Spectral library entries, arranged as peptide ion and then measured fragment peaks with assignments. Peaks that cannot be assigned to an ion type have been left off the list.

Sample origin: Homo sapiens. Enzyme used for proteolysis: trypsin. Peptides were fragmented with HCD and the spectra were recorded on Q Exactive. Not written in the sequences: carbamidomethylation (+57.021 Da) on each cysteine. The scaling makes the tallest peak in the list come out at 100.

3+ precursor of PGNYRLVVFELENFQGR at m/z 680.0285
127.087 | 15 (a2)
136.076 | 69 (imm Y)
155.082 | 18 (b2)
175.119 | 34 (y1)
215.139 | 23 (int(EL-28))
232.141 | 20 (y2)
243.135 | 16 (int(EL))
247.145 | 13 (int(VF))
249.124 | 22 (int(FE-28))
277.118 | 26 (int(FE))
351.191 | 37 (b6^2)
360.203 | 32 (y3)
400.725 | 62 (b7^2)
450.259 | 46 (b8^2)
507.266 | 33 (y4)
523.794 | 18 (b9^2)
588.318 | 31 (b10^2)
621.311 | 92 (y5)
701.376 | 24 (b6)
750.353 | 100 (y6)
772.444 | 14 (a7)
800.441 | 62 (b7)
863.439 | 75 (y7)
871.515 | 21 (a8)
899.513 | 73 (b8)
962.495 | 16 (y16-17^2)
971.006 | 31 (y16^2)
992.479 | 40 (y8)
1046.575 | 20 (b9)
1139.542 | 33 (y9)
1175.619 | 54 (b10)
Probability correct: 0.99

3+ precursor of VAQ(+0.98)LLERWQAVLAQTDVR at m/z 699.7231
143.118 | 49 (a2)
159.092 | 35 (imm W)
171.113 | 68 (b2)
175.119 | 34 (y1)
185.164 | 5 (int(VL-28))
200.103 | 5 (int(QA))
201.087 | 9 (int(AQ(+0.98)))
213.160 | 5 (int(VL))
215.138 | 7 (int(Q(+0.98)L-28))
243.135 | 5 (int(Q(+0.98)L))
274.187 | 100 (y2)
300.157 | 33 (b3)
314.173 | 7 (int(AQ(+0.98)L))
413.237 | 5 (b4)
490.266 | 9 (y4)
563.305 | 10 (b9^2)
598.824 | 7 (b10^2)
618.320 | 28 (y5)
689.359 | 51 (y6)
785.416 | 6 (y7-17)
786.420 | 23 (y13^2)
802.446 | 60 (y7)
842.962 | 48 (y14^2)
899.501 | 34 (y15^2)
901.513 | 9 (y8)
955.517 | 10 (y9-17)
964.027 | 55 (y16^2)
972.547 | 19 (y9)
999.545 | 26 (y17^2)
1196.645 | 18 (b10)
1295.711 | 17 (b11)
Probability correct: 0.99